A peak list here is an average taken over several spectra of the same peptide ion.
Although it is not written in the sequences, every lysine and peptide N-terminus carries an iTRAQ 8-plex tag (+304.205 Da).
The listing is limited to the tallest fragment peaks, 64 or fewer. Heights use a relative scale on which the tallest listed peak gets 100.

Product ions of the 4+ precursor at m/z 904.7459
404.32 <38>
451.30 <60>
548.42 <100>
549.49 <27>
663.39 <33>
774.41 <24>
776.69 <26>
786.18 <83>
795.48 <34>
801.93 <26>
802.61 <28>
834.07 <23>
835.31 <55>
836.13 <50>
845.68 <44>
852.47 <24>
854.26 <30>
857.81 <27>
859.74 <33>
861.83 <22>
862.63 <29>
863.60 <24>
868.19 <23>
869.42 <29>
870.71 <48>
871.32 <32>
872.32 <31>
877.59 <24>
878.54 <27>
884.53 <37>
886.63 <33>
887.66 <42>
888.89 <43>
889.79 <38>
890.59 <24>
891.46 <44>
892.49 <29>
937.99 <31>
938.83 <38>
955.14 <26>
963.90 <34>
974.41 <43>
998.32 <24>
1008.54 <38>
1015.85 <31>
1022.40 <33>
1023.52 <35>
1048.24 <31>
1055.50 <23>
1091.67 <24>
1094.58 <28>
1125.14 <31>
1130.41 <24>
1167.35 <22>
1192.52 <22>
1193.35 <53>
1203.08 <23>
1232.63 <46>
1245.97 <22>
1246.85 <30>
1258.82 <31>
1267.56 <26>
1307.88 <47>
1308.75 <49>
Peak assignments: 404.32 b1, 451.30 y1, 548.42 y2, 549.49 y2 isotope, 663.39 y3, 774.41 b5, 801.93 y12++, 871.32 b14++, 891.46 y5, 892.49 y5 isotope, 938.83 y14++, 955.14 b15-H2O++, 963.90 b15++, 974.41 y15++, 1023.52 y16++, 1048.24 b17-H2O++, 1091.67 b18-H2O++, 1192.52 y19++, 1232.63 b9, 1246.85 y8, 1307.88 y21++
Candidate: VSPSVEVDDPQLVAWSVSVAELLDLDPK (0.99)
PTMs: only the fixed ones | Elemental formula: C149[13C]14H263N37[15N]2O52 | Calculated monoisotopic mass: 3614.9545 Da | Matched intensity: 36% | Backbone bonds with an ion: 14 of 27 | Residues whose order the peaks leave open: S2-V5, E6-V7, P10-L12, V17-A20, E21-L23, D24-L25

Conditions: Source species: Arabidopsis thaliana. The fragments were produced by CID. Expect fragment mass errors of up to 0.5 m/z.